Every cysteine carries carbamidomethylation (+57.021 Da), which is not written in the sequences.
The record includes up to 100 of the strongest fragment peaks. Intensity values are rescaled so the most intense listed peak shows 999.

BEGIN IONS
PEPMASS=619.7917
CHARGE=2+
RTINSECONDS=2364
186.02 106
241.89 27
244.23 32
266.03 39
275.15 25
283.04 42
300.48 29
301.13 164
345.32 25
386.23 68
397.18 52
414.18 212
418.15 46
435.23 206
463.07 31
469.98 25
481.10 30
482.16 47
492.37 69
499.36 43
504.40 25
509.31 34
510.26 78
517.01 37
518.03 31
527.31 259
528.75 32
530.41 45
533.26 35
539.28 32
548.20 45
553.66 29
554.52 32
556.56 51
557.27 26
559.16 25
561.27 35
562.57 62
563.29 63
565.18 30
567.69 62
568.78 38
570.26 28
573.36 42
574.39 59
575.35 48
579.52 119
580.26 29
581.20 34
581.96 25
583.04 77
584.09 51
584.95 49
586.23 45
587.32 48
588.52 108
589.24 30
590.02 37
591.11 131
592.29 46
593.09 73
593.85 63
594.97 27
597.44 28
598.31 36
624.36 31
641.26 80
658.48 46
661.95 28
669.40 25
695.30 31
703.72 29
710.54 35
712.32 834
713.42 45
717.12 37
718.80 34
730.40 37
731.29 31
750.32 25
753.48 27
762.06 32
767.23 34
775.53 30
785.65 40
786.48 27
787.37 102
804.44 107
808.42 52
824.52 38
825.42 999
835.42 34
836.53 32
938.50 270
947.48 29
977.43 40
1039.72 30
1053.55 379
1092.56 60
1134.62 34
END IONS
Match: NADILNYCQK
Certainty: secure, 99%
PTMs: only the fixed ones | Theoretical neutral mass: 1237.5761 Da | Precursor error: -5.9 ppm | Intensity explained: 59% | Bonds covered: 8 of 9 | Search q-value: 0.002 | Measured neutral mass: 1237.569 Da | Specificity: one end was not made by the enzyme | Stretches of unproven order: N1-A2
Peak identities: 186.02 b2 | 275.15 y2 | 283.04 b3-H2O | 301.13 b3 | 386.23 a4 | 397.18 b4-NH3 | 414.18 b4 | 418.15 y3-NH3 | 435.23 y3 | 509.31 b5-H2O | 510.26 b5-NH3 | 527.31 b5 | 580.26 y4-H2O | 598.31 y4 | 624.36 b6-NH3 | 641.26 b6 | 695.30 y5-NH3 | 712.32 y5 | 713.42 y5 isotope | 787.37 b7-NH3 | 804.44 b7 | 808.42 y6-NH3 | 825.42 y6 | 938.50 y7 | 947.48 b8-NH3 | 1053.55 y8 | 1092.56 b9

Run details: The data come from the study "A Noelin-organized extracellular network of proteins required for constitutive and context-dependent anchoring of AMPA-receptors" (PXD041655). The study's record names Mus musculus and Rattus norvegicus. Experimental condition: method: Orbitrap Elite, nanoLC-MS/MS, CID top-10, positive; genotype: wild type; treatment: affinity purification with anti-GluA1-4 antibody mix. Proteolysis was carried out with trypsin. Frag. method: CID. Fragments were measured at unit resolution, so match them within 0.5 m/z.